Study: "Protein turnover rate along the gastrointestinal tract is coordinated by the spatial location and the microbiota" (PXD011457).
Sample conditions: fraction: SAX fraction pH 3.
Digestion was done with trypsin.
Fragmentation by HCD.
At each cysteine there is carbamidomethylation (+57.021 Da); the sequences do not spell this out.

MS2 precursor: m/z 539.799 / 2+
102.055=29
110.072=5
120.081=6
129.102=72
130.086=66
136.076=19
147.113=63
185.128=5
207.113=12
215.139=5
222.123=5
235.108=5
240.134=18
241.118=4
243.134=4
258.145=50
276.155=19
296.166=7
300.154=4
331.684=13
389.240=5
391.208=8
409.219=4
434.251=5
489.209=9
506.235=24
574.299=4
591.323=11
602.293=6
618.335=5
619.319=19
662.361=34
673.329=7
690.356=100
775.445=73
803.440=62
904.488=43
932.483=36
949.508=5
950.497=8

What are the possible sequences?
AYRDLALEK 99%

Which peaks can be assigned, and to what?
102.055 Imm-E, 129.102 y1-H2O, 130.086 y1-NH3, 136.076 Imm-Y, 147.113 y1, 185.128 int LA, 207.113 a2, 215.139 int LE-CO, 235.108 b2, 243.134 int LE, 258.145 y2-H2O, 276.155 y2, 300.154 int DLA, 389.240 y3, 391.208 b3, 489.209 b4-NH3, 506.235 b4, 591.323 a5, 602.293 b5-NH3, 619.319 b5, 662.361 a6, 673.329 b6-NH3, 690.356 b6, 775.445 a7, 803.440 b7, 904.488 a8, 932.483 b8

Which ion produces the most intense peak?
m/z 690.356: b6, the first 6 residues (AYRDLA), charge 1+.

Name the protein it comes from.
Sphingosine-1-phosphate lyase 1 (Sgpl1, Q8R0X7), residues 220 to 228.

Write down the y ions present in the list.
y1, y2 and y3.